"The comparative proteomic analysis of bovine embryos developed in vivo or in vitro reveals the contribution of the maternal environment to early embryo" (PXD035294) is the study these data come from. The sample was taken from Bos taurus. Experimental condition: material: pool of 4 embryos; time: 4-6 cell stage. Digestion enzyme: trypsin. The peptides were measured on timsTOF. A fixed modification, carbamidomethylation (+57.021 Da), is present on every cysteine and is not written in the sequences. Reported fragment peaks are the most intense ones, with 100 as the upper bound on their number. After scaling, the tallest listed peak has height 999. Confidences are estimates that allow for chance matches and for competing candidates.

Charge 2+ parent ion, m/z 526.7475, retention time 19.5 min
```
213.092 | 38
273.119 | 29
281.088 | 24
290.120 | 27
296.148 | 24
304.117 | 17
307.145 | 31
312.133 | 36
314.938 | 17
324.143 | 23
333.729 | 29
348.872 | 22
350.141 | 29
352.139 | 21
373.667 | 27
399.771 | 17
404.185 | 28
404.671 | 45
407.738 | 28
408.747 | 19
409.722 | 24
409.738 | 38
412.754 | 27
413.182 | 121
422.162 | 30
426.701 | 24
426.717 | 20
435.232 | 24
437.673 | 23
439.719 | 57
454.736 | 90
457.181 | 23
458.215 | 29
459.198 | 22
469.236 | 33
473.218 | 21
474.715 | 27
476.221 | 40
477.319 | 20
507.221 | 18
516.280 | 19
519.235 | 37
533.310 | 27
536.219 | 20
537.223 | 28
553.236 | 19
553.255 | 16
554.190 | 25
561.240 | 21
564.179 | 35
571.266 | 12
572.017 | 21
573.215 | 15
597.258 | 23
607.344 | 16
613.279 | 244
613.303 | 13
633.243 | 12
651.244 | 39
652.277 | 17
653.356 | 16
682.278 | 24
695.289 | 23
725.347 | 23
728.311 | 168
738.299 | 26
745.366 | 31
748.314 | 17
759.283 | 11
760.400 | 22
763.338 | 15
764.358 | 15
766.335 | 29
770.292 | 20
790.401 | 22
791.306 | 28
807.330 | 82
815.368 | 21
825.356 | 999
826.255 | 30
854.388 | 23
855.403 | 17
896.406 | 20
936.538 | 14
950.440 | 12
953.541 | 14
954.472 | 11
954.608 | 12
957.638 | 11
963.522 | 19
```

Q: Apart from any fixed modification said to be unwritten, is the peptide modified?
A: None.

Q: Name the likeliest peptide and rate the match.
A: NIPDHWDR
ID confidence: near certain

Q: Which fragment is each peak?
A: {"476.221": "y3", "613.279": "y4", "307.145": "y4^2+", "728.311": "y5", "825.356": "y6", "413.182": "y6^2+", "763.338": "b6", "273.119": "y2-NH3", "458.215": "y3-H2O", "459.198": "y3-NH3", "404.671": "y6-NH3^2+", "373.667": "b6-NH3^2+", "296.148": "HW-CO internal", "324.143": "HW internal", "350.141": "PDH internal", "536.219": "PDHW internal", "651.244": "PDHWD internal"}

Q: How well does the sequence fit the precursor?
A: Computed m/z 526.7490, giving -2.9 ppm error.

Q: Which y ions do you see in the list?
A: y3, y4, y5 and y6.

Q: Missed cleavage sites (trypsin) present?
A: No missed sites.